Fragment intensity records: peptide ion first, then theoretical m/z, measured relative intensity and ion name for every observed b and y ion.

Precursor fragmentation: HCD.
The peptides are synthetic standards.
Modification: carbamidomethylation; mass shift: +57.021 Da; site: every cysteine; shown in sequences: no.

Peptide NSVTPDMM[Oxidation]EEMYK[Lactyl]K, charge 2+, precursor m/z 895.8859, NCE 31
147.113 18 y1
202.082 68 b2
301.151 100 b3
347.229 27 y2
402.198 50 b4
510.292 14 y3
641.333 15 y4
646.764 1 y9++
695.290 42 y10++
745.814 14 y11++
770.375 10 y5
899.418 11 y6
1046.453 8 y7
1177.494 11 y8
1292.521 9 y9
1389.573 73 y10
1490.621 18 y11
1589.690 2 y12

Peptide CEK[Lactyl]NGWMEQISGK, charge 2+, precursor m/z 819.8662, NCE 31
147.113 100 y1
204.134 16 y2
291.166 61 y3
404.250 41 y4
532.309 41 y5
661.352 44 y6
792.392 61 y7
978.471 3 y8
1035.493 69 y9
1149.536 60 y10
1349.652 24 y11

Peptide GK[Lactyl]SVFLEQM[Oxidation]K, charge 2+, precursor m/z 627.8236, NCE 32
147.113 18 y1
258.145 100 b2
294.148 18 y2
296.160 1 b5++
345.177 34 b3
406.205 1 y6++
422.207 13 y3
551.249 18 y4
554.771 1 b9++
591.314 3 b5
664.333 19 y5
704.398 4 b6
811.402 45 y6
910.470 17 y7
961.499 1 b8
997.502 49 y8

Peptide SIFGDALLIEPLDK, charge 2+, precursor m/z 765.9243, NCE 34
147.113 17 y1
201.123 39 b2
262.140 16 y2
375.224 4 y3
472.277 100 y4
601.319 24 y5
714.403 26 y6
827.487 34 y7
940.571 21 y8
1011.608 9 y9
1126.635 5 y10
1183.657 24 y11
1330.725 18 y12

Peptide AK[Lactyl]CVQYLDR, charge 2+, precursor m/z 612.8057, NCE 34
175.119 61 y1
272.160 85 b2
290.146 18 y2
397.214 4 y6++
403.230 21 y3
566.293 50 y4
694.352 75 y5
793.420 100 y6

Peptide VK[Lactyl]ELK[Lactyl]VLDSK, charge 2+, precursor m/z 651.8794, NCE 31
147.113 19 y1
234.145 46 y2
300.192 75 b2
349.172 33 y3
371.721 3 b5++
429.234 32 b3
437.766 1 y7++
462.256 26 y4
542.318 23 b4
561.324 25 y5
602.345 30 y9++
742.435 12 b5
761.440 25 y6
841.503 4 b6
874.524 52 y7
1003.567 100 y8
1069.614 2 b8
1156.646 1 b9
1203.683 15 y9

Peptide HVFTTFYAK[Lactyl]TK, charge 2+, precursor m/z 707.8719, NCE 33
147.113 26 y1
237.135 100 b2
248.160 15 y2
384.203 11 b3
448.277 22 y3
519.314 22 y4
586.298 5 b5
682.377 14 y5
733.367 8 b6
829.445 12 y6
896.430 7 b7
930.493 13 y7
967.467 5 b8
1031.541 22 y8
1167.583 4 b9
1178.609 89 y9
1277.678 22 y10

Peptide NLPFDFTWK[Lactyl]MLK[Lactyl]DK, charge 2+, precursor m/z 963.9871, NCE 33
147.113 15 y1
228.134 100 b2
262.140 25 y2
325.187 18 b3
462.256 55 y3
575.340 34 y4
597.315 2 y8++
706.380 59 y5
835.398 3 b7
850.424 18 y12++
906.496 61 y6
1092.576 55 y7
1193.623 47 y8
1221.594 3 b9
1340.692 40 y9
1455.719 52 y10
1602.787 22 y11
1699.840 35 y12

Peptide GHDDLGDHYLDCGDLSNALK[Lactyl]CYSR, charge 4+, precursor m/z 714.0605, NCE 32
175.119 100 y1
195.088 66 b2
262.151 60 y2
310.115 15 b3
375.165 5 b10+++
424.170 19 b8++
425.142 12 b4
425.214 66 y3
505.702 11 b9++
538.226 40 b5
562.244 30 b10++
585.245 4 y4
619.757 48 b11++
642.324 12 y10++
699.773 3 b12++
710.274 5 b7
715.323 9 y17+++
728.283 43 b13++
808.364 28 y13++
942.876 20 b17++
1003.951 7 y16++
1010.396 5 b9
1123.480 18 b10
1238.507 20 b11
1283.641 4 y10
1296.542 2 b22++

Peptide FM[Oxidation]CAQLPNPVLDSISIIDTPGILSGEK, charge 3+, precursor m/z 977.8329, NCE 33
147.113 6 y1
276.155 1 y2
295.111 17 b2
333.177 9 y3
400.729 2 y8++
420.209 36 y4
533.293 37 y5
646.377 6 y6
703.398 9 y7
800.451 100 y8
901.499 51 y9
1016.526 54 y10
1129.610 62 y11
1242.694 17 y12
1287.622 1 b11
1329.726 52 y13
1442.810 4 y14
1529.842 4 y15
1602.766 1 b14
1644.869 4 y16
1757.953 2 y17